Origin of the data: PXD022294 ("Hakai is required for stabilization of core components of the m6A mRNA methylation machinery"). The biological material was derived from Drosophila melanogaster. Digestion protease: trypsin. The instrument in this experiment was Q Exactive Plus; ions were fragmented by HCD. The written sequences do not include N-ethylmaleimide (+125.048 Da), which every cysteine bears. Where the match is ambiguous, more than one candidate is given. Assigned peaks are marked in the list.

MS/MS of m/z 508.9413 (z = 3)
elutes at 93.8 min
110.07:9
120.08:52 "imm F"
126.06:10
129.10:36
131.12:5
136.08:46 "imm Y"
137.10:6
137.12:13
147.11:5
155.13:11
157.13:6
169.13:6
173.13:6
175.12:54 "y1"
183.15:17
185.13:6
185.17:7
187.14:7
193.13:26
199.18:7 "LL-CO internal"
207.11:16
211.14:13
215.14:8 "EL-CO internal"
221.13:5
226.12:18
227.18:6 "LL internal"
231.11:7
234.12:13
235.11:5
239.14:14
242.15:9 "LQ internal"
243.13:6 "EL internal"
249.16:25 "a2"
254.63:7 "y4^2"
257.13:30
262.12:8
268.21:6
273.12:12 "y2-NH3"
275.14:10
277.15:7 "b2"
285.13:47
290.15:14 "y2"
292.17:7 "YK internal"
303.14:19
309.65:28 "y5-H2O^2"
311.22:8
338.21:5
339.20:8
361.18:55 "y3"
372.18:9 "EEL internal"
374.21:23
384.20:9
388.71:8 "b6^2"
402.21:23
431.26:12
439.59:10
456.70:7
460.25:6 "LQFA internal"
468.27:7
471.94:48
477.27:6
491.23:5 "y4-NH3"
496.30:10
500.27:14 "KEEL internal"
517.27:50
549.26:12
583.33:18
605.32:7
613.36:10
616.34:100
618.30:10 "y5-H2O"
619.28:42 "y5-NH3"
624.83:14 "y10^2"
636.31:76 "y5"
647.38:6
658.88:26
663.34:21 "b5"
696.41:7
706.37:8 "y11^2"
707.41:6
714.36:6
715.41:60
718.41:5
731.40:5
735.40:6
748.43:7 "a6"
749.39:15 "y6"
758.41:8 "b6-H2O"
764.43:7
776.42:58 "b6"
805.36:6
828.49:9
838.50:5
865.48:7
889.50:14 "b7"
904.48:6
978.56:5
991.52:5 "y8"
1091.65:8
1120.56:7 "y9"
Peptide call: LYKEELLQFADR, 0.99
Modified residues: none
Chemical formula: C70H109N17O21
Monoisotopic mass: 1523.7984 Da
Precursor error: +2.4 ppm
Share of listed intensity explained: 41%
Source protein: LD27564p (Dmel\CG9986, Q9VAU6)
Position in protein: 108-119
Organism: Drosophila melanogaster
Observed mass: 1523.802 Da
Stretches of unproven order: none